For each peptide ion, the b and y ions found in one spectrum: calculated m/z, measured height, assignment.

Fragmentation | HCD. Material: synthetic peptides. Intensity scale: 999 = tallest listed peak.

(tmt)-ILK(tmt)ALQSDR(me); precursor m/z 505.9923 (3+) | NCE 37
189.135|999 = y1;
664.421|809 = b8 2+;
587.361|340 = y8 2+;
442.820|250 = b4 2+;
499.362|250 = b5 2+;
343.254|200 = b1;
563.392|200 = b6 2+;
407.302|120 = b3 2+;
703.373|120 = y6;
530.819|90 = y7 2+;
456.338|70 = b2;
519.252|70 = y4;
606.908|70 = b7 2+;
632.336|70 = y5;
1173.715|60 = y8;
391.194|40 = y3;
304.162|30 = y2

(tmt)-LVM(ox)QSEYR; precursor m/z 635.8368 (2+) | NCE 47
338.182|999 = y2;
343.254|989 = b1;
175.119|809 = y1;
442.323|619 = b2;
467.225|90 = y3;
682.315|80 = y5;
554.257|60 = y4;
589.358|50 = b3

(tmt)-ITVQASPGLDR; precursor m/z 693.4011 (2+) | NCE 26
175.119|999 = y1;
343.254|799 = b1;
1043.548|789 = y10;
829.498|609 = b6;
1211.683|470 = b10;
671.429|370 = b4;
444.302|320 = b2;
543.370|300 = b3;
742.466|300 = b5;
843.432|300 = y8;
557.304|220 = y5;
715.373|210 = y7;
644.336|190 = y6;
942.500|190 = y9;
983.572|60 = b8;
1096.656|60 = b9;
290.146|50 = y2;
460.251|20 = y4;
522.278|20 = y10 2+;
403.230|10 = y3

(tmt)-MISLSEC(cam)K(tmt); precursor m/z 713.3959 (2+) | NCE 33
361.211|999 = b1;
952.497|859 = y6;
752.381|749 = y4;
474.295|669 = b2;
1065.581|579 = y7;
561.327|529 = b3;
376.276|440 = y1;
536.306|350 = y2;
674.411|300 = b4;
865.465|270 = y5;
890.485|250 = b6;
761.443|230 = b5;
665.349|220 = y3;
1050.516|110 = b7

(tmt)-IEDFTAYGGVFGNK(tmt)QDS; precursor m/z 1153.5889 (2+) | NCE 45
587.324|999 = b3;
343.254|340 = b1;
472.297|270 = b2;
734.392|210 = b4;
835.440|170 = b5;
706.393|150 = y4;
906.477|100 = b6;
877.458|40 = y6;
1069.540|30 = b7;
1126.562|30 = b8;
820.436|20 = y5;
1024.526|20 = y7;
1183.583|20 = b9;
1282.652|10 = b10

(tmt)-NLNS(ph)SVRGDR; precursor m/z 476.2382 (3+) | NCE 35
175.119|999 = y1;
347.167|380 = y3;
457.297|360 = b2;
344.213|350 = b1;
345.188|320 = y6 2+;
571.340|290 = b3;
301.672|90 = y5 2+;
252.138|80 = y4 2+;
290.146|30 = y2